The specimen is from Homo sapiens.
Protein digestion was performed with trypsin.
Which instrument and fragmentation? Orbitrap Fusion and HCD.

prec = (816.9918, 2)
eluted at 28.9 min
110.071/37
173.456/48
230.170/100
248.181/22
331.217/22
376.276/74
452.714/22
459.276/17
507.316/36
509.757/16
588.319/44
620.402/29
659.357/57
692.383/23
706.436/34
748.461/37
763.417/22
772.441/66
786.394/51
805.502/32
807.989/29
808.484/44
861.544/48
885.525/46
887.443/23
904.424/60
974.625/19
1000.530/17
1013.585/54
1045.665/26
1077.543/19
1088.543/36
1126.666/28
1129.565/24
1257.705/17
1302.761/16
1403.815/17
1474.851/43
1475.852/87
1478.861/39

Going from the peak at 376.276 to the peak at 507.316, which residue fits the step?
For a gap of 131.040, the match is methionine (M), with residue mass 131.040.

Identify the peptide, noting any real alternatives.
(+229.16)-TQEAIIQIMK(+229.16)
Reliability: 0.99

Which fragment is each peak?
mz,ion
230.170,tag ion
331.217,b1
376.276,y1
459.276,b2
507.316,y2
588.319,b3
620.402,y3
659.357,b4
748.461,y4
772.441,b5
807.989,p-H2O 2+
808.484,p-NH3 2+
861.544,y5
885.525,b6
974.625,y6
1013.585,b7
1045.665,y7
1126.666,b8
1257.705,b9
1302.761,y9

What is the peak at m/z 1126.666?
That peak, m/z 1126.666, is b8: the first 8 residues (TQEAIIQI), charge 1+.

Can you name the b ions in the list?
b1, b2, b3, b4, b5, b6, b7, b8 and b9.